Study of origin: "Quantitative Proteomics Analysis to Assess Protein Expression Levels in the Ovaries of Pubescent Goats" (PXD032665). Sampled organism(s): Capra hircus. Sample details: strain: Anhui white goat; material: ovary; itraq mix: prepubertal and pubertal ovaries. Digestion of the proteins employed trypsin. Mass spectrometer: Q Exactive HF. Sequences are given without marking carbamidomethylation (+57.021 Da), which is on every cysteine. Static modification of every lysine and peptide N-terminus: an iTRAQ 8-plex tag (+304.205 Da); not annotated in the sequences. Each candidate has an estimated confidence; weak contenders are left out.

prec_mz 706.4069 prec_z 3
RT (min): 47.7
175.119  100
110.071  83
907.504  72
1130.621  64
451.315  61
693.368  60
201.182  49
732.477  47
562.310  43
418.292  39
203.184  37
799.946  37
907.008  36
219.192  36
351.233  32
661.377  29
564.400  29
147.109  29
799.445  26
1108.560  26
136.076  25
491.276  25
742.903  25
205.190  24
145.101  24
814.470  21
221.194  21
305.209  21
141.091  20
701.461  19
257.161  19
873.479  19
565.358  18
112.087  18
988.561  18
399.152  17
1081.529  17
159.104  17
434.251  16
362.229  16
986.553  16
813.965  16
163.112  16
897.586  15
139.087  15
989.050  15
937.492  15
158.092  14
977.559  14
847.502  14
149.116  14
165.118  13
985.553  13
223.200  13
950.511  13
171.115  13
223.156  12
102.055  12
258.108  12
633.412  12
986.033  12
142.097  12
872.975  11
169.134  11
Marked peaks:
ion	m/z
imm. E	102.06
imm. R-NH3	112.09
y1-NH3+	158.09
y1+	175.12
y2-NH3+	257.16
b1+	362.23
int(PGED)	399.15
b2+	491.28
b3+	562.31
y5+	633.41
b4+	661.38
b11++	693.37
y6+	732.48
b12++	742.90
b13++	799.45
b13++ iso1	799.95
y15++	813.97
y15++ iso1	814.47
y7+	847.50
b14++	872.98
b14++ iso1	873.48
y10+	1130.62
Likeliest peptide: GEAVAVRPGEDVLFVVR
Match confidence: high
Alternatives: n/a
Mods: only the fixed ones
Molecular formula: C88[13C]7H157N26[15N]O27
Error: +1.9 ppm
From protein: VPS10 domain-containing receptor SorCS2 (A0A452F5J7)
Protein's organism: Capra hircus
Precursor neutral mass: 2116.199 Da